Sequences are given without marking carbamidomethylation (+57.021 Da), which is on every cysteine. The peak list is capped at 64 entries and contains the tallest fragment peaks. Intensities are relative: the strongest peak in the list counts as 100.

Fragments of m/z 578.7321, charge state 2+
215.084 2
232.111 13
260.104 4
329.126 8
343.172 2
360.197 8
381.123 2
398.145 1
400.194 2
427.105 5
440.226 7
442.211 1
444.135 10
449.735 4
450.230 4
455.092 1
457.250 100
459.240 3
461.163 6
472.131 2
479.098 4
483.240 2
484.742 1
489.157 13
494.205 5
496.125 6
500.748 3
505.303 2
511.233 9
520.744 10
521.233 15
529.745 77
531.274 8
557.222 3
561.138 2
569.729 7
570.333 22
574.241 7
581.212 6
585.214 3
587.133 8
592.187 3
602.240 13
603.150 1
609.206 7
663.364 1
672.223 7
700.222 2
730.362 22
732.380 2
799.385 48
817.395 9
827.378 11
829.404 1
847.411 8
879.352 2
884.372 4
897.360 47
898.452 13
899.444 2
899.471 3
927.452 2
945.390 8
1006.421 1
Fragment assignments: y3 at 360.197 | y4 at 457.250 | y5 at 570.333 | y6 at 730.362 | y7 at 897.360 | b2 at 260.104 | b3 at 427.105 | b4 at 587.133 | b5 at 700.222 | y3-NH3 at 343.172 | y4-NH3 at 440.226 | y7-H3PO4 at 799.385 | y7-H2O at 879.352 | y7-H3PO4++ at 400.194 | y8-H3PO4 at 898.452 | b3-H3PO4 at 329.126 | b4-H3PO4 at 489.157 | b5-H3PO4 at 602.240 | b8-H3PO4 at 884.372 | a2 at 232.111 | a5 at 672.223 | precursor-H3PO4++ at 529.745 | precursor-H2O++ at 569.729
Interpretation: CVS[Phospho]CLPGQR
Match confidence: 99%
Other possibilities: nothing close
Chemical formula: C42H74N15O17PS2 | Calculated monoisotopic mass: 1155.4566 Da | Explained intensity: 70% | Cleavages seen: 5 of 8 | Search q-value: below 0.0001 | Protein: Talin-1 (TLN1, Q9Y490) | Location: 1199-1207

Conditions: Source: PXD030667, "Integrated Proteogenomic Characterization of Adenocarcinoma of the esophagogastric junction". Source organism: Homo sapiens. The peptides come from proteins digested with trypsin. Measured on autoflex.